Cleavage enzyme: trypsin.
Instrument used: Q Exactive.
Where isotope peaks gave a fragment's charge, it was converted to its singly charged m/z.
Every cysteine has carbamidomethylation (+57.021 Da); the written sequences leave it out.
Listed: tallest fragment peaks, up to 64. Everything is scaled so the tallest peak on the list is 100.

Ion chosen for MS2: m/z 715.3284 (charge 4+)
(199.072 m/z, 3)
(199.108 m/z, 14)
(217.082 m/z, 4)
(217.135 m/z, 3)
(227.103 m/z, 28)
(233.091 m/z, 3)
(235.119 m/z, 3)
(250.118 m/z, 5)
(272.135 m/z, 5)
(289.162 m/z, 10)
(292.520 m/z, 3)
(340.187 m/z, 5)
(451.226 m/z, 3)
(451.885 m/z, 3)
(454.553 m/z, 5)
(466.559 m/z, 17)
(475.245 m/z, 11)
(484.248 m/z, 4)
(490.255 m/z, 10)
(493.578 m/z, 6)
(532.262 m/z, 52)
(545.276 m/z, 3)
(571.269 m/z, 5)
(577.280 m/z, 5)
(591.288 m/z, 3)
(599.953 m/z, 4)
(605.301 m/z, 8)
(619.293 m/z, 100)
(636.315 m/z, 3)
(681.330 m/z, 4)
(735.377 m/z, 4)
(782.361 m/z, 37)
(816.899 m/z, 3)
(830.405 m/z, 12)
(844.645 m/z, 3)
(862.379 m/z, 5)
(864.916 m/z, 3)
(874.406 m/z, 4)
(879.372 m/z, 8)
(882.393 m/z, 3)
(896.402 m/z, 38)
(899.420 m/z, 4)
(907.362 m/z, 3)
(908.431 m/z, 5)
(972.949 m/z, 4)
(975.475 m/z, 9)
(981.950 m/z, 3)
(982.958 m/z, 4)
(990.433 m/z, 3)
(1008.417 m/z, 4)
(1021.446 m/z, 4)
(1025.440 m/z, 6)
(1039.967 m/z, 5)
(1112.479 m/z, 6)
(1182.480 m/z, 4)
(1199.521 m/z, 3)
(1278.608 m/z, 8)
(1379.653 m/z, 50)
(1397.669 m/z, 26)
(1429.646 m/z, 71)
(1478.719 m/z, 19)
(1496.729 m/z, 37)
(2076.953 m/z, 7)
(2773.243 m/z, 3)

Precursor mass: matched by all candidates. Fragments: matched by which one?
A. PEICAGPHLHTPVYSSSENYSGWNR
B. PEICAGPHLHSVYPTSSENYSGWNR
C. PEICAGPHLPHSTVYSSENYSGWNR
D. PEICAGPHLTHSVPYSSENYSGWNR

Final answer: C, PEICAGPHLPHSTVYSSENYSGWNR.

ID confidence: 99%
What each peak is: 199.07 (int. SE-H2O) | 199.11 (a2) | 217.08 (int. SE) | 227.10 (b2) | 235.12 (int. PH) | 272.14 (y2-NH3) | 289.16 (y2) | 340.19 (b3) | 466.56 (b13³⁺) | 475.25 (y3) | 532.26 (y4) | 605.30 (b11²⁺) | 619.29 (y5) | 782.36 (y6) | 830.41 (b15²⁺) | 862.38 (b8) | 864.92 (b16-H2O²⁺) | 879.37 (y7-NH3) | 896.40 (y7) | 908.43 (b17-H2O²⁺) | 972.95 (b18-H2O²⁺) | 975.48 (b9) | 981.95 (b18²⁺) | 990.43 (y17-NH3²⁺) | 1008.42 (y8-NH3) | 1025.44 (y8) | 1112.48 (y9) | 1182.48 (y10-NH3) | 1199.52 (y10) | 1278.61 (b12-H2O) | 1379.65 (b13-H2O) | 1397.67 (b13) | 1429.65 (parent²⁺) | 1478.72 (b14-H2O) | 1496.73 (b14) | 2076.95 (b19)